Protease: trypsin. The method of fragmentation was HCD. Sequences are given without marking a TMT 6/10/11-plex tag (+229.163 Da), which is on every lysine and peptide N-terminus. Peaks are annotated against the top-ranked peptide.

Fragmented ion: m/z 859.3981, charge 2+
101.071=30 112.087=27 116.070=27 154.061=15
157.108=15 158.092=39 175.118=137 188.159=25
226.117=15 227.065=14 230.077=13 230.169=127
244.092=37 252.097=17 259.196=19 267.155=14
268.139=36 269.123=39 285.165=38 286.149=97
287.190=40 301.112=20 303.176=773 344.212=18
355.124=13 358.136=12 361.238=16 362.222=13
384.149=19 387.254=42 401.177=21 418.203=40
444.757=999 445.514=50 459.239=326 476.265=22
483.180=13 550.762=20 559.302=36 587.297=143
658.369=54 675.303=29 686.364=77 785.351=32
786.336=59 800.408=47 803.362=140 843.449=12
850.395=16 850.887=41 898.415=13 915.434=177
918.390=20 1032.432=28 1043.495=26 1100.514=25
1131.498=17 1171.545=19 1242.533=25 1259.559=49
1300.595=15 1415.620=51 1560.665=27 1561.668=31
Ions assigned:
175.118  y1 +R
303.176  y2 +Q
418.203  y3 +D
675.303  y6 +GAE
803.362  y7 +Q
918.390  y8 +D
1032.432  y9 +N
1131.498  y10 +V
1259.559  y11 +Q
287.190  b1 +G
344.212  b2 +G
459.239  b3 +D
587.297  b4 +Q
686.364  b5 +V
800.408  b6 +N
915.434  b7 +D
1043.495  b8 +Q
1100.514  b9 +G
1171.545  b10 +A
1300.595  b11 +E
1415.620  b12 +D
157.108  y1-18
158.092  y1-17
285.165  y2-18
286.149  y2-17
401.177  y3-17
785.351  y7-18
786.336  y7-17
1242.533  y11-17
898.415  b7-17
259.196  a1
559.302  a4
658.369  a5
850.395  precursor-18^2
850.887  precursor-17^2
230.077  internal ND
244.092  internal DQ
301.112  internal GDQ
358.136  internal NDQ
101.071  immonium Q
112.087  immonium R-17
230.169  tag ion
Ranking:
  GGDQVNDQGAEDQR	highly likely
Chemical formula: C64[13C]4H109N22[15N]O29
Monoisotopic mass: 1716.7866 Da
Backbone bonds with an ion: 13 of 13
Observed mass: 1716.782 Da